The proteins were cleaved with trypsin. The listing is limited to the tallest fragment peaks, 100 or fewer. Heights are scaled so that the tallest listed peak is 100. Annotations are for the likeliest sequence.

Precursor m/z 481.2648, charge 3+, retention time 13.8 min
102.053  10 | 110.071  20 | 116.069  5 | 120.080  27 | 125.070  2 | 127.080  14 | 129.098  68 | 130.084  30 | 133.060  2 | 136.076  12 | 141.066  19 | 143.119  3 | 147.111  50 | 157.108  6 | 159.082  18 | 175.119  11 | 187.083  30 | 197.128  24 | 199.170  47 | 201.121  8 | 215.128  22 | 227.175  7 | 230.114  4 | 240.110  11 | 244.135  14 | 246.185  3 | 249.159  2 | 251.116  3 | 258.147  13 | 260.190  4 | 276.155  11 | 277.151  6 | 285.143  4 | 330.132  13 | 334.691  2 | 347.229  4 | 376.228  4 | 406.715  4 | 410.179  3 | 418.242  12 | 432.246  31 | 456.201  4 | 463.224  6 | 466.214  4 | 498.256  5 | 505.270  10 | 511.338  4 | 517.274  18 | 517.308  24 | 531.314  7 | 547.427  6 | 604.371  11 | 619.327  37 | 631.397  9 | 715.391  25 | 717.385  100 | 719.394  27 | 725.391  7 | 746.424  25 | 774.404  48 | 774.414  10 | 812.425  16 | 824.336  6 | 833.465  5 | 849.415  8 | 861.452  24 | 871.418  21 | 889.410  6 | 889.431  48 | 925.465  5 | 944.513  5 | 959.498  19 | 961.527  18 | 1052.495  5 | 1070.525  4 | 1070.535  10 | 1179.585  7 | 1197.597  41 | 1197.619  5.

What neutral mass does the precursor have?
Mass (neutral) 1440.773 Da, computed as (m/z − 1.00728) × 3.

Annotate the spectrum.
y1 +K: 147.11
y5: 531.31
y6(2+) +H: 334.69
y7 +G: 725.39
y8 +S: 812.43
y8(2+): 406.72
y9 +F: 959.50
b2 +LI: 227.18
b6: 717.39
b7 +G: 774.41
y1-NH3: 130.08
y10-NH3: 1070.53
y11-H2O: 1197.60
a7: 746.42
internal-IQQF: 517.27
imm(H): 110.07
imm(F): 120.08

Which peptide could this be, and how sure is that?
LIQQFSGHSSPLK (99%)